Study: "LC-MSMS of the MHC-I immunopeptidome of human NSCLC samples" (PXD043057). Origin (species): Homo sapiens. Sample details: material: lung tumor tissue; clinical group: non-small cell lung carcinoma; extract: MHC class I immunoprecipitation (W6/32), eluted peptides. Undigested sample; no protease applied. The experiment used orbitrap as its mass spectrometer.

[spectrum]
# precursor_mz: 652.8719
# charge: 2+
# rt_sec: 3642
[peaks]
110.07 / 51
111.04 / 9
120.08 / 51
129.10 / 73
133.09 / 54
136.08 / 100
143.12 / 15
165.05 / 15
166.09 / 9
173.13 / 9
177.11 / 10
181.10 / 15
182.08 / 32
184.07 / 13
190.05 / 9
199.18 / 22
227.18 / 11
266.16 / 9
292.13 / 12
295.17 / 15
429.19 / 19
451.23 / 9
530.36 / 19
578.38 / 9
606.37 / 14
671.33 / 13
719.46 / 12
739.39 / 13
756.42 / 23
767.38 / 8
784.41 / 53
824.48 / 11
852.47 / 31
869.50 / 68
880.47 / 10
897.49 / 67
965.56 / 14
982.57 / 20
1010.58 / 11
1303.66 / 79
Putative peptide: YQHKNLLILY, confident, 99%
Modifications: none
Theoretical neutral mass: 1303.7289 Da
Mass error: +0.3 ppm
Share of listed intensity explained: 46%
Stretches of unproven order: Y1-Q2, K4-N5
Interpreted peaks:
imm(Y) 136.08
a7 869.50
b7 897.49
b6 784.41
imm(H) 110.07
y1 182.08
a6 756.42
b3 429.19
y2 295.17
b5 671.33
b2 292.13
b8 1010.58
b7-NH3 880.47
b6-NH3 767.38